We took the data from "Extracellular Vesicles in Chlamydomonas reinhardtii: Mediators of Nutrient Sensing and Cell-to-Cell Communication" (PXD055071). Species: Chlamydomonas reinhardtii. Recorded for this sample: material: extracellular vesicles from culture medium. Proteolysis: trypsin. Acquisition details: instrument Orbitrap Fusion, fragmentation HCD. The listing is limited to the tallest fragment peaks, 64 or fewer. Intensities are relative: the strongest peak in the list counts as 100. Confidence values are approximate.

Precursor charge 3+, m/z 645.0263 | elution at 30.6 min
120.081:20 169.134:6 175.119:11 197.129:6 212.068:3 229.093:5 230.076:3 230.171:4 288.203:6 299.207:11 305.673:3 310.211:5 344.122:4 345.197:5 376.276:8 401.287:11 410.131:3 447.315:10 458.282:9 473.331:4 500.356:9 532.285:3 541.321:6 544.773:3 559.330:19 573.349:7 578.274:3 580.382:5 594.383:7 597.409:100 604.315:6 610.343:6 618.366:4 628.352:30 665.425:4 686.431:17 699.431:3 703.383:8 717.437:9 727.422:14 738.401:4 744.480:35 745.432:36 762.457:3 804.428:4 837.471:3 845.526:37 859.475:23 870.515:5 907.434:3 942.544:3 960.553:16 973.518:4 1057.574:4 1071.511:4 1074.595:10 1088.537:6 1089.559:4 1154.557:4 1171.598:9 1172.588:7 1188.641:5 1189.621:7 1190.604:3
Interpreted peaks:
y1 +R 175.119
y2 +I 288.203
y3 +I 401.287
y4 +V 500.356
y5 +P 597.409
y5(2+) 299.207
y6 +F 744.480
y7 +T 845.526
y8 +D 960.553
y9 +N 1074.595
y10 +N 1188.641
y13(2+) +TSV 738.401
b1 +(tmt)-D 345.197
b2 +L 458.282
b3 +T 559.330
b5 +SV 745.432
b6 +N 859.475
b7 +N 973.518
b8 +D 1088.537
y5-NH3 580.382
y8-H2O 942.544
y9-NH3 1057.574
b3-H2O 541.321
b4-H2O 628.352
b5-H2O 727.422
b8-NH3 1071.511
a5 717.437
internal-PV-CO 169.134
internal-PV 197.129
internal-NN 229.093
internal-ND 230.076
internal-PVI 310.211
internal-NND 344.122
immonium F 120.081
tag ion 230.171
Call: (tmt)-DLTSVNNDTFPVIIR - high
Formula: C83[13C]4H142N21[15N]O27
Theoretical neutral mass: 1932.0519 Da
Explained intensity: 76%
Cleavages seen: 13 of 14
Source protein: RING-type E3 ubiquitin transferase (CHLRE_03g173900v5, A8IE95)
Taxon: Chlamydomonas reinhardtii
Observed mass: 1932.057 Da
Residues whose order the peaks leave open: S4-V5